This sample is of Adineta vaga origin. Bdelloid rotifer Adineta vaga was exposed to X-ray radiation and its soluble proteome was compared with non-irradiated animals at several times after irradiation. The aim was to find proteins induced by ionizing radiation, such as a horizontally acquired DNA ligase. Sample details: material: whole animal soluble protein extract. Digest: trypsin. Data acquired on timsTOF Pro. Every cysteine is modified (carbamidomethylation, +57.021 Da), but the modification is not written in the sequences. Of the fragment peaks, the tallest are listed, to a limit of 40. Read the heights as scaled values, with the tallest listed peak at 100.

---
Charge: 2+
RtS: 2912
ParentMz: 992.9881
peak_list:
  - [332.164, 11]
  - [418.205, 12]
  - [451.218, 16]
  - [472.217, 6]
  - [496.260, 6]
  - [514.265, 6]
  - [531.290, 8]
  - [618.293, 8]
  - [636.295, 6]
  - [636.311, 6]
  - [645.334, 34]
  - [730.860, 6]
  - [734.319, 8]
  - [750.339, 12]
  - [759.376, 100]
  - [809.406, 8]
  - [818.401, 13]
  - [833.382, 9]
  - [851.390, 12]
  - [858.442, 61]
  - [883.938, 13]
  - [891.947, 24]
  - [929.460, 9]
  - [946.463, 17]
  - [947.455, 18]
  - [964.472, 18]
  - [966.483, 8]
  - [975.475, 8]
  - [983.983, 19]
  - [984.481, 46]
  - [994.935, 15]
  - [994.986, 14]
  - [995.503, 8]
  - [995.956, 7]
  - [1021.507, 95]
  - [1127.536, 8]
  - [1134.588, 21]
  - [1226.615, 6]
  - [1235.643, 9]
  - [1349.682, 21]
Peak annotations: 418.205 [y3]; 531.290 [y4]; 645.334 [y5]; 759.376 [y6]; 858.442 [y7]; 1021.507 [y8]; 1134.588 [y9]; 1235.643 [y10]; 1349.682 [y11]; 818.401 [y14++]; 891.947 [y15++]; 451.218 [b4]; 636.295 [b6]; 750.339 [b7]; 851.390 [b8]; 964.472 [b9]; 1127.536 [b10]; 1226.615 [b11]; 514.265 [y4-NH3]; 730.860 [y12-NH3++]; 809.406 [y14-H2O++]; 332.164 [b3-H2O]; 618.293 [b6-H2O]; 833.382 [b8-H2O]; 946.463 [b9-H2O]; 947.455 [b9-NH3]; 983.983 [precursor-H2O++]; 984.481 [precursor-NH3++]
Likeliest peptide: TTFTGQNTIYVNNLNER (confidence 99%)
Chemical formula: C85H133N25O30
Theoretical neutral mass: 1983.9650 Da
Mass error: -1.7 ppm
Specificity: one end was not made by the enzyme